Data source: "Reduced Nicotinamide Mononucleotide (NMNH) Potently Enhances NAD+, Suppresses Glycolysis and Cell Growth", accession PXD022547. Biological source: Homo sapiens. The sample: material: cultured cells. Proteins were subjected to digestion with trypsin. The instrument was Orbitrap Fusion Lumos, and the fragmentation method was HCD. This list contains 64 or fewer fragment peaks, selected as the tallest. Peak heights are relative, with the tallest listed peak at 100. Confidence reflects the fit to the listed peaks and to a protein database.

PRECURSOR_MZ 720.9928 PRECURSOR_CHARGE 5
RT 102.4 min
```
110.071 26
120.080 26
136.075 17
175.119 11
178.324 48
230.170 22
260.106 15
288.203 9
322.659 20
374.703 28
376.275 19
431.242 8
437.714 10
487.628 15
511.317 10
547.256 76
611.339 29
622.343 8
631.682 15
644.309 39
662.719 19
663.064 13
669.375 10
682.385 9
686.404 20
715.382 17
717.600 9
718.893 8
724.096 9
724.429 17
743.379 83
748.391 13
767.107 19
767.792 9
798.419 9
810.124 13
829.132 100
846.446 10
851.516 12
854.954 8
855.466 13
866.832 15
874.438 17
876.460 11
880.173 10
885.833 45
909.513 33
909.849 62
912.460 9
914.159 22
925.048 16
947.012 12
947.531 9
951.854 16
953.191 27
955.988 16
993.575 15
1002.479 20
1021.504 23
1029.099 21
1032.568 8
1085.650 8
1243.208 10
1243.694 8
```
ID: (+229.16)-YFAHIIK(+229.16)EVMSDLEESK(+229.16)YQNAELR (98%)
Modified residues: a TMT 6/10/11-plex tag on the N-terminus, a TMT 6/10/11-plex tag on K7 and a TMT 6/10/11-plex tag on K17
Chemical formula: C154[13C]12H261N36[15N]3O47S
Mass error: +0.3 ppm
Bond coverage: 13 of 23
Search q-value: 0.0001
From protein: AMP deaminase 2 (AMPD2, Q01433)
Taxon: Homo sapiens
Observed mass: 3599.928 Da
Ion assignments:
110.071 imm(H)
120.080 imm(F)
136.075 imm(Y)
175.119 y1
230.170 intact tag
288.203 y2
374.703 b4 2+
431.242 b5 2+
487.628 b8 3+
611.339 b3
631.682 b12 3+
669.375 y9 2+
748.391 b4
798.419 y11 2+
846.446 y12-NH3 2+
854.954 y12 2+
876.460 y18 3+
912.460 y13 2+
914.159 y19 3+
947.012 b12 2+
951.854 y20 3+
955.988 y14 2+
1021.504 y15 2+
Probably mixed in: (+229.16)-DSDPVMAGIGEEIAHFQK(+229.16)ELEELK(+229.16)AR (5+), giving b3 547.256, b4 644.309, b5 743.379, b8 1002.479